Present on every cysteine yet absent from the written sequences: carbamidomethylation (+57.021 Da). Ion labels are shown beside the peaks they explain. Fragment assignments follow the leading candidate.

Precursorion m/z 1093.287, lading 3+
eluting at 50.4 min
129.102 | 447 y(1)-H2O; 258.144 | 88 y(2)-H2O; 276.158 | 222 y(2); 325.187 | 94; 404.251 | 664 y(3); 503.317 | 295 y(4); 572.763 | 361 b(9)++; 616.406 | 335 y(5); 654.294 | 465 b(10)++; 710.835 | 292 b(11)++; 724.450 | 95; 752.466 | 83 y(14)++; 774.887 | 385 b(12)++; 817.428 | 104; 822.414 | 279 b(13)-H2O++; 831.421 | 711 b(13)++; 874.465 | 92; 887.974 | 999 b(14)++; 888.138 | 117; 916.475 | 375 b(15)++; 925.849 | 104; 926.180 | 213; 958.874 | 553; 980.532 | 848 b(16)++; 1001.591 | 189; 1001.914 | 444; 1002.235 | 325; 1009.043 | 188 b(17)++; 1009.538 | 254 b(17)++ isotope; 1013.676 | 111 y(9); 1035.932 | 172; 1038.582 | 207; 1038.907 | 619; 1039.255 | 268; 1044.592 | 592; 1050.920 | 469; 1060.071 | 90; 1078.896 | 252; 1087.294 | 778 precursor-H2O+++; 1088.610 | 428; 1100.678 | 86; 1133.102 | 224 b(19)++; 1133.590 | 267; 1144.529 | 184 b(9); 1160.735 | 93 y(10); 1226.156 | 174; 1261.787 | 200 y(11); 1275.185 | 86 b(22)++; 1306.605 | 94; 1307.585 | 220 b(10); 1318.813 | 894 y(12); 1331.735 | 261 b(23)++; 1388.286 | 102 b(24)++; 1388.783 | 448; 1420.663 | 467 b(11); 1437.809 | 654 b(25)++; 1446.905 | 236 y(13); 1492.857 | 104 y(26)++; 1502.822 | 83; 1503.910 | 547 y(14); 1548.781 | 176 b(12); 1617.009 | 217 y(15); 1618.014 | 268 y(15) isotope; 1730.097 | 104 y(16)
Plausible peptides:
- HRVTMNEFEYLKLLGKGTFGKVILVKEK (confidence 99%)
Modifications: none; Formula: C152H249N39O39S; Monoisotopic mass: 3276.8421 Da; Intensity explained: 67%; Bonds covered: 17 of 27; Protein: RAC-alpha serine/threonine-protein kinase (AKT1, P31749); Organism: Homo sapiens

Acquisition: The sample under study is from Homo sapiens. The protein sample was treated with trypsin for digestion. Fragmentation method: HCD.